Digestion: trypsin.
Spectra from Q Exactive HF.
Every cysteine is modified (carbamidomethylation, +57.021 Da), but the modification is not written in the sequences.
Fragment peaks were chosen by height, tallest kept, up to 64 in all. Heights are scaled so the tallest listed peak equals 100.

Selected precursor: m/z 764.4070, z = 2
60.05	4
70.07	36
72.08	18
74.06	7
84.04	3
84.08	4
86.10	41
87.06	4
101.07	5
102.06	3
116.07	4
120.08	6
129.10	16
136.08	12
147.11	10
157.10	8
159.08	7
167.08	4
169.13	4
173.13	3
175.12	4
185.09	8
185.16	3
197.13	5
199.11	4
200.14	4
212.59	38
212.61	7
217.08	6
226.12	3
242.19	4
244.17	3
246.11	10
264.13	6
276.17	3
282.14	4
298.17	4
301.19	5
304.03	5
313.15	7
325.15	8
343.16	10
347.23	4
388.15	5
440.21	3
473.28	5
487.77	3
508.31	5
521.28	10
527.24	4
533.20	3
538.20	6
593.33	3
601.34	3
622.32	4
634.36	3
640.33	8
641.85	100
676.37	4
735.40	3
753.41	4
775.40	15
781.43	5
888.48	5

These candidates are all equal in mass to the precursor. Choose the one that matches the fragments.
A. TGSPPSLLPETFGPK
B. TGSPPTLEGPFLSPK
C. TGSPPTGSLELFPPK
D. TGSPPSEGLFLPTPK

A, which is TGSPPSLLPETFGPK. b and y ions matched in the spectrum: 14 for A, 8 for B, 8 for C and 9 for D.

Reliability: very strong
Fragment assignments: y_1 147.11; y_2 244.17; y_3 301.19; y_7 775.40; y_8 888.48; y_11++ 593.33; y_12++ 641.85; b_2 159.08; b_3 246.11; b_4 343.16; b_5 440.21; b_6 527.24; b_7 640.33; b_8 753.41; y_1-H2O 129.10; y_13-H2O++ 676.37; b_4-H2O 325.15; b_7-H2O 622.32; b_8-H2O 735.40; a_1 74.06; internal SP-CO 157.10; internal SP-H2O 167.08; internal SP 185.09; internal SPP-H2O 264.13; internal SPP 282.14; internal PSL 298.17; internal PPSLL 508.31; S immonium 60.05; P immonium 70.07; E-H2O immonium 84.04; K-NH3 immonium 84.08; L/I immonium 86.10; E immonium 102.06; F immonium 120.08